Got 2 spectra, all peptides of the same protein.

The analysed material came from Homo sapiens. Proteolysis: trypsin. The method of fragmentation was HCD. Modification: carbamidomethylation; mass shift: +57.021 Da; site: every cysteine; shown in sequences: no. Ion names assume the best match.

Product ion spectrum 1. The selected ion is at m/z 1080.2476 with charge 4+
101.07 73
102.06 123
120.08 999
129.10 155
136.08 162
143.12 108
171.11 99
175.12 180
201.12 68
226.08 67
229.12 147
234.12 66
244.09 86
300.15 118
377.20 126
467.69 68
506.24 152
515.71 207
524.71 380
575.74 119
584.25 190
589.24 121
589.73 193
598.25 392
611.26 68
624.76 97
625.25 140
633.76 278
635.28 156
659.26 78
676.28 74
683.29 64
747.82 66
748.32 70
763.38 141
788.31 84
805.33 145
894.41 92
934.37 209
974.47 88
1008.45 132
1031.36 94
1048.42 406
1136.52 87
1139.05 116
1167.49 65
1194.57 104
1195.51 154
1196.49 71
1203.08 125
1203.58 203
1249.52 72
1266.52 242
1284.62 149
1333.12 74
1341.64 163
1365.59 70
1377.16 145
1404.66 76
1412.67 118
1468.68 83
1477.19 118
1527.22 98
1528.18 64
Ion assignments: 175.12 is y1 | 377.20 is y3 | 506.24 is y4 | 635.28 is y5 | 763.38 is y6 | 894.41 is y7 | 1008.45 is y8 | 1136.52 is y9 | 974.47 is y16++ | 1139.05 is y19++ | 1203.08 is y20++ | 1284.62 is y21++ | 1341.64 is y22++ | 1377.16 is y23++ | 1412.67 is y24++ | 1477.19 is y25++ | 676.28 is b5 | 805.33 is b6 | 934.37 is b7 | 467.69 is b7++ | 1048.42 is b8 | 524.71 is b8++ | 598.25 is b9++ | 1266.52 is b10 | 633.76 is b10++ | 1365.59 is b11 | 683.29 is b11++ | 747.82 is b12++ | 1194.57 is y20-NH3++ | 1333.12 is y22-NH3++ | 1468.68 is y25-NH3++ | 659.26 is b5-NH3 | 788.31 is b6-NH3 | 515.71 is b8-H2O++ | 589.24 is b9-H2O++ | 589.73 is b9-NH3++ | 624.76 is b10-H2O++ | 625.25 is b10-NH3++ | 101.07 is a1 | 143.12 is int AV-CO | 171.11 is int AV | 201.12 is int VE-CO | 226.08 is int EN-H2O | 229.12 is int VE | 244.09 is int EN | 300.15 is int AVE | 102.06 is imm. E | 120.08 is imm. F | 136.08 is imm. Y | 748.32 is b12++ isotope | 1203.58 is y20++ isotope
Candidates:
  QMREMEENFAVEAANYQDTIGRLQDEIQNMKEEMAR, 99%

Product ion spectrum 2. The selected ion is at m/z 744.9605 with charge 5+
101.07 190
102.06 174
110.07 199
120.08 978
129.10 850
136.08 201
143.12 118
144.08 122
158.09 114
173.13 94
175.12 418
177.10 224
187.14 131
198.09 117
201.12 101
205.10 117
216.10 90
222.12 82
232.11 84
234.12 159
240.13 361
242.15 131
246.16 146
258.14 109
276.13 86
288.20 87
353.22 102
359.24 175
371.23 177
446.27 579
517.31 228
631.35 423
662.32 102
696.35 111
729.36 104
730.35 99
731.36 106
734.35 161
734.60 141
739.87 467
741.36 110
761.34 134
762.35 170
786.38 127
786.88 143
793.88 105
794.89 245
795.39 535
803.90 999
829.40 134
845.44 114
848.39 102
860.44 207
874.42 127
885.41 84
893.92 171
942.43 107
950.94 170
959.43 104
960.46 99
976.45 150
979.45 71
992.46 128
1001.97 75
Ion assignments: 175.12 is y1 | 246.16 is y2 | 359.24 is y3 | 446.27 is y4 | 517.31 is y5 | 631.35 is y6 | 845.44 is y8 | 696.35 is y12++ | 739.87 is y13++ | 803.90 is y14++ | 860.44 is y15++ | 662.32 is y28^5 | 729.36 is b11++ | 793.88 is b12++ | 829.40 is b13++ | 893.92 is b14++ | 950.94 is b15++ | 158.09 is y1-NH3 | 731.36 is y13-NH3++ | 794.89 is y14-H2O++ | 795.39 is y14-NH3++ | 942.43 is b15-NH3++ | 741.36 is precursor-H2O^5 | 173.13 is int SL-CO | 198.09 is int NT-H2O | 201.12 is int SL | 216.10 is int NT | 242.15 is int LQ | 101.07 is imm. Q | 102.06 is imm. E | 120.08 is imm. F
Candidates:
  (carb)-EKLQEEMLQREEAENTLQSFRQDVDNASLAR, 98%

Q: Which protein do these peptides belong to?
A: Vimentin (VIM, P08670).

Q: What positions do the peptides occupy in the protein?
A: EKLQEEMLQREEAENTLQSFRQDVDNASLAR (187-217), QMREMEENFAVEAANYQDTIGRLQDEIQNMKEEMAR (343-378).

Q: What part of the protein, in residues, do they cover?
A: A total of 67 of 466 residues (14%).